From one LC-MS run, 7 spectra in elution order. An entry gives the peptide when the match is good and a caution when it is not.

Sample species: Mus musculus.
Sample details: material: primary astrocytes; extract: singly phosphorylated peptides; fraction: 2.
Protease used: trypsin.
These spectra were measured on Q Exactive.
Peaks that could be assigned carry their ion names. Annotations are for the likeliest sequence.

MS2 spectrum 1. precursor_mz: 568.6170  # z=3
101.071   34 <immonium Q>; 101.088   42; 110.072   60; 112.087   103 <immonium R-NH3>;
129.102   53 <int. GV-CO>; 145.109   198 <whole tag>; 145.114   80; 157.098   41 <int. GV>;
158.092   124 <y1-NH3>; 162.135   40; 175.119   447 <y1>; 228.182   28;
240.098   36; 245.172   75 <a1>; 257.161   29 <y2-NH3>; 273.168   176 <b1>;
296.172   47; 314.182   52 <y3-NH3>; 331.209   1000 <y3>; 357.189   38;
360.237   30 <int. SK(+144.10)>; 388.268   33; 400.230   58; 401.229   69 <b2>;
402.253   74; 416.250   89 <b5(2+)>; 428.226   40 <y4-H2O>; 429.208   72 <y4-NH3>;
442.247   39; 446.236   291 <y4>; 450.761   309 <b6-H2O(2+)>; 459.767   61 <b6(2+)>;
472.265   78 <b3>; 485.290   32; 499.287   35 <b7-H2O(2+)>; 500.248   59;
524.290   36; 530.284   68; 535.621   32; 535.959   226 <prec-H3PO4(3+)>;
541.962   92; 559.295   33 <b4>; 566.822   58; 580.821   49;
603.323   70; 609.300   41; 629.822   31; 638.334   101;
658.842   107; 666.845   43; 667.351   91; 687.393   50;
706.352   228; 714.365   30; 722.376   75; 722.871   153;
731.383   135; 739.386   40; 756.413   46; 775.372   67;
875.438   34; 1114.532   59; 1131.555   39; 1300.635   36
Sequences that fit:
* (+144.10)-QQASK(+144.10)SPY(+79.97)N(+0.98)GVR (75%)
* something else (25%)

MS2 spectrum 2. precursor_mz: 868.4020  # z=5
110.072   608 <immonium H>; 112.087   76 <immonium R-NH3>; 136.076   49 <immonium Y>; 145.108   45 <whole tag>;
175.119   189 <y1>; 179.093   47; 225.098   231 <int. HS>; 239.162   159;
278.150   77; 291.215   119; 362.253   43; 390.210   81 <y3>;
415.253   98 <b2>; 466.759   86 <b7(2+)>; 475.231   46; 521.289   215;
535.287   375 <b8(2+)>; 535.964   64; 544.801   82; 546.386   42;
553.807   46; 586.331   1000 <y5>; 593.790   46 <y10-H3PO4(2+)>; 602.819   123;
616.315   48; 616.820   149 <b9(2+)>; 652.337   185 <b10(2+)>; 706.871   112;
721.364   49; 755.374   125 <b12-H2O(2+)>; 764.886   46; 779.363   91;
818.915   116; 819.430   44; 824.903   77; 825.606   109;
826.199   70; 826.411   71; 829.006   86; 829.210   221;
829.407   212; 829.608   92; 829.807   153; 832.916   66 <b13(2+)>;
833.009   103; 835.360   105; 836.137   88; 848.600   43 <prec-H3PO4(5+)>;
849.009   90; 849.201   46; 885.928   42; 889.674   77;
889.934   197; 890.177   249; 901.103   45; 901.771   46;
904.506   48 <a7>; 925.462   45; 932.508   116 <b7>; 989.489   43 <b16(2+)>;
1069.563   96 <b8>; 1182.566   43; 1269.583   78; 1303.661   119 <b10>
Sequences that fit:
* (+144.10)-NRPGLSYHYAHSHLAEEEGEDK(+144.10)EDS(+79.97)RPPT(+79.97)PVSQR with an M+1 precursor (45%)
* (+144.10)-NRPGLSYHYAHS(+79.97)HLAEEEGEDK(+144.10)EDSRPPT(+79.97)PVSQR with an M+1 precursor (25%)
* (+144.10)-NRPGLSYHYAHS(+79.97)HLAEEEGEDK(+144.10)EDS(+79.97)RPPTPVSQR with an M+1 precursor (20%)

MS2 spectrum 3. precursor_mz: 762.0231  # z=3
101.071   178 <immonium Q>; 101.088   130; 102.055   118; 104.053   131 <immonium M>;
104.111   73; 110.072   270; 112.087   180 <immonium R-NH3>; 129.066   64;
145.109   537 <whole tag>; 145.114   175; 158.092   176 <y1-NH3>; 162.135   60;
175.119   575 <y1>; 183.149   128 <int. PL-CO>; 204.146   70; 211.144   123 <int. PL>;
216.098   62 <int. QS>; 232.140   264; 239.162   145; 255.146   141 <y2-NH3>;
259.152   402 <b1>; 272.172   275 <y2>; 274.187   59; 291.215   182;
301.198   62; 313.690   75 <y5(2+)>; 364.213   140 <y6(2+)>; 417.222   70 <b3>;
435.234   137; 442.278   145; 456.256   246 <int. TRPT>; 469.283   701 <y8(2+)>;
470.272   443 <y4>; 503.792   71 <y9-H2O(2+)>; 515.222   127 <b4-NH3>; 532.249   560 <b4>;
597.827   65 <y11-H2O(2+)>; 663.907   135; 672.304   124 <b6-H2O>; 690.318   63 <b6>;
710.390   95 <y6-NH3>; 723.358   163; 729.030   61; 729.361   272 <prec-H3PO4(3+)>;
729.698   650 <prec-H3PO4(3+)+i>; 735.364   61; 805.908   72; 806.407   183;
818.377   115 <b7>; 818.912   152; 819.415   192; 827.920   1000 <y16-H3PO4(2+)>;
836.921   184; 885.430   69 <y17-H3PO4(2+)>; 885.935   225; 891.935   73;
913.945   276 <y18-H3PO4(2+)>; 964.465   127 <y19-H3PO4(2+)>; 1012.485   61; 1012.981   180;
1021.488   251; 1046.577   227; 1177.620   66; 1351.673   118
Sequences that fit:
* (+144.10)-NTGN(+0.98)GTQSS(+79.97)MGSPLTRPTPR (90%)
Monoisotopic mass: 2283.0437 Da | Share of listed intensity explained: 65% | Residues the ladder does not order: T2-G3, G5-T6, S8-S12, P13-L14, P17-T18

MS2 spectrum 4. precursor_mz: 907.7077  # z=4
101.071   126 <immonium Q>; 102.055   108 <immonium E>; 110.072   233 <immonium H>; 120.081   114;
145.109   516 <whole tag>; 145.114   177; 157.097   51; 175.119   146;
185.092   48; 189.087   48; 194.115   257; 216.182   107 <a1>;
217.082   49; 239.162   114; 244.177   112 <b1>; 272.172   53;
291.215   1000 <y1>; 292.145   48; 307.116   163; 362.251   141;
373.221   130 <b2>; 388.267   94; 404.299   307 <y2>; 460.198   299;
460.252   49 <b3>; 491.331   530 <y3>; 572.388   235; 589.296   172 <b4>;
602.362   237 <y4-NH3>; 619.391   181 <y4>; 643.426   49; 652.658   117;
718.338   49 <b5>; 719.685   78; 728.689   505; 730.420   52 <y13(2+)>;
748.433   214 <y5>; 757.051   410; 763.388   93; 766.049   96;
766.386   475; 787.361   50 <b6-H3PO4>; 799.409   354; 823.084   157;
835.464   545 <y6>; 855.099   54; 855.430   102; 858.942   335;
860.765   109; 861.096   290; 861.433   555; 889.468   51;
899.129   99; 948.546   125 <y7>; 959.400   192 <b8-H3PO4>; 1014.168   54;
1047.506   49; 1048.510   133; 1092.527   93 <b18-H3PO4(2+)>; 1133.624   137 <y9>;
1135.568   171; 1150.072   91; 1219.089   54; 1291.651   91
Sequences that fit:
* (+144.10)-VESEES(+79.97)GDEEGK(+144.10)K(+144.10)HGGGGIVANLSEQSLK(+144.10) with an M+1 precursor (95%)
Monoisotopic mass: 3625.7960 Da | Share of listed intensity explained: 44% | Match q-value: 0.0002 | Residues the ladder does not order: S6-G16, G17-V20, A21-N22

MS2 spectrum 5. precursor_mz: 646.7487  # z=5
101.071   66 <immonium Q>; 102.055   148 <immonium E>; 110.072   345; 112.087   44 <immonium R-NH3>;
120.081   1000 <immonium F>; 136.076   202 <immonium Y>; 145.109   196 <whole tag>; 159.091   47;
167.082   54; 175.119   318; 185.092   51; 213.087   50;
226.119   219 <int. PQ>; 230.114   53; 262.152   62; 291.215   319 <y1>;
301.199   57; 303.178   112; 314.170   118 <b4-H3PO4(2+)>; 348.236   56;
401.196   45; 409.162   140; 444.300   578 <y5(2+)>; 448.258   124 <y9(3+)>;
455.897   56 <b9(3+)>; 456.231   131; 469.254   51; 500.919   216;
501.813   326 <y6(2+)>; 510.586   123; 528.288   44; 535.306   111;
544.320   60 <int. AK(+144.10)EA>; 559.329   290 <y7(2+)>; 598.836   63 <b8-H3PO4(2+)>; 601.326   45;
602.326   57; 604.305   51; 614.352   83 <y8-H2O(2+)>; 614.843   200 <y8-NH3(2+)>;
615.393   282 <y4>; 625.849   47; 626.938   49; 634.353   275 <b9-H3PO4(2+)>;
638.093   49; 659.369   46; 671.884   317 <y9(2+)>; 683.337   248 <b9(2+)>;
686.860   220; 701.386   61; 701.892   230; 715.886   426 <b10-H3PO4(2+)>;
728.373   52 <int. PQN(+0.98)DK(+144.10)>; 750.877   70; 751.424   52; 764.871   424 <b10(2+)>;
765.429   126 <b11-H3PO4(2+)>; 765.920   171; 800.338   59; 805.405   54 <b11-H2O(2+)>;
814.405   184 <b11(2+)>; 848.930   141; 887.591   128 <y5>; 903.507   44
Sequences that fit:
* (+144.10)-RQS(+79.97)EPAK(+144.10)EAYVIFPQN(+0.98)DK(+144.10)PQVK(+144.10) (65%)
* (+144.10)-RQS(+79.97)EPAK(+144.10)EAYVIFPQ(+0.98)NDK(+144.10)PQVK(+144.10) (15%)
* (+144.10)-RQS(+79.97)EPAK(+144.10)EAYVIFPQNDK(+144.10)PQVK(+144.10) with an M+1 precursor (10%)

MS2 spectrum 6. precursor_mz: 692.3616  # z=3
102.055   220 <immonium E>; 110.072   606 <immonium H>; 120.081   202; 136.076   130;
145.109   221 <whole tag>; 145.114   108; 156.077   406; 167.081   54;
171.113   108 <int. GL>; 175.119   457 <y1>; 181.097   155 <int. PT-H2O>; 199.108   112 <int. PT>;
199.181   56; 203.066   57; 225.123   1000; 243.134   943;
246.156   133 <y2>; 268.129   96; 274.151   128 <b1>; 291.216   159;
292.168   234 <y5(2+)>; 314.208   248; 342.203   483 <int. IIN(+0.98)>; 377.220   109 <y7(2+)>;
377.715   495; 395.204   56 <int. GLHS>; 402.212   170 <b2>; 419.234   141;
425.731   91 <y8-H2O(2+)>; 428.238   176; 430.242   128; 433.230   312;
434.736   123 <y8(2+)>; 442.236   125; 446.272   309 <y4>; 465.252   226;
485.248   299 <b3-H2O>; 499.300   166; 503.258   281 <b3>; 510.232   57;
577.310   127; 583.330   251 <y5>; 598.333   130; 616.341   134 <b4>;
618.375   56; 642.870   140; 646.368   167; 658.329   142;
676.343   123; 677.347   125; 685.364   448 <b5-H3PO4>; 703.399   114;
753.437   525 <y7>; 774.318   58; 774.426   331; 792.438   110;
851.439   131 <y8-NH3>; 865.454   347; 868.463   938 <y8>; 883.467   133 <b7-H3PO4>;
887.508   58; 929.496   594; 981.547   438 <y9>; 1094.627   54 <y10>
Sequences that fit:
* (+144.10)-EQTLS(+79.97)PTIIN(+0.98)GLHSIAR (90%)
Monoisotopic mass: 2074.0582 Da | Share of listed intensity explained: 48% | Residues the ladder does not order: S5-T7, G11-L12, S14-I15

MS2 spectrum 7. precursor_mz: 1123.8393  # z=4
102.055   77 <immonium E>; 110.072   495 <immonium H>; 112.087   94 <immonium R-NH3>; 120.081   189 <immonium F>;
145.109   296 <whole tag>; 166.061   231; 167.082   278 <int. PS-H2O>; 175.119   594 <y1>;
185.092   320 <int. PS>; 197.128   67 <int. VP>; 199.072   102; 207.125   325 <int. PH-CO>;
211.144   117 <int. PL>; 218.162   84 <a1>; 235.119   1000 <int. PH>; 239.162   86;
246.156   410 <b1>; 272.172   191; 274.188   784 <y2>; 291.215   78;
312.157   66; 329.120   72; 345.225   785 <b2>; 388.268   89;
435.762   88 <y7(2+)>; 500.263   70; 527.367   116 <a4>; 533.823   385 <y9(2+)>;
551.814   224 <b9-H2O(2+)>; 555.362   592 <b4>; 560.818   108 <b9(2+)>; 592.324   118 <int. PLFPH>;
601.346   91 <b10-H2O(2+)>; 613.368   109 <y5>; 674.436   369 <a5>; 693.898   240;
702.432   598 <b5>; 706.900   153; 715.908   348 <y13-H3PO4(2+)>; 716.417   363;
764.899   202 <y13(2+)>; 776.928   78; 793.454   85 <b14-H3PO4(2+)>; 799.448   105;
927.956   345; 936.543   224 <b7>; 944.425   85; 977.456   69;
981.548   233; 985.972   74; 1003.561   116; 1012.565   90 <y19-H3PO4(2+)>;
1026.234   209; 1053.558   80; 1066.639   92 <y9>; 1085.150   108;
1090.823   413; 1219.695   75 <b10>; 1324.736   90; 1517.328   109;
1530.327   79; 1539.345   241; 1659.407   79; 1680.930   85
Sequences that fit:
* (+144.10)-TVPLFPHPSVPSLS(+79.97)PTESK(+144.10)PALQPSPPTS(+79.97)PVRTPLEVR with an M+1 precursor (30%)
* (+144.10)-TVPLFPHPSVPSLSPTESK(+144.10)PALQPS(+79.97)PPTS(+79.97)PVRTPLEVR with an M+1 precursor (25%)
* (+144.10)-TVPLFPHPS(+79.97)VPSLSPTESK(+144.10)PALQPSPPTS(+79.97)PVRTPLEVR with an M+1 precursor (10%)
* (+144.10)-TVPLFPHPSVPS(+79.97)LSPTESK(+144.10)PALQPSPPTS(+79.97)PVRTPLEVR with an M+1 precursor (10%)
* something else (25%)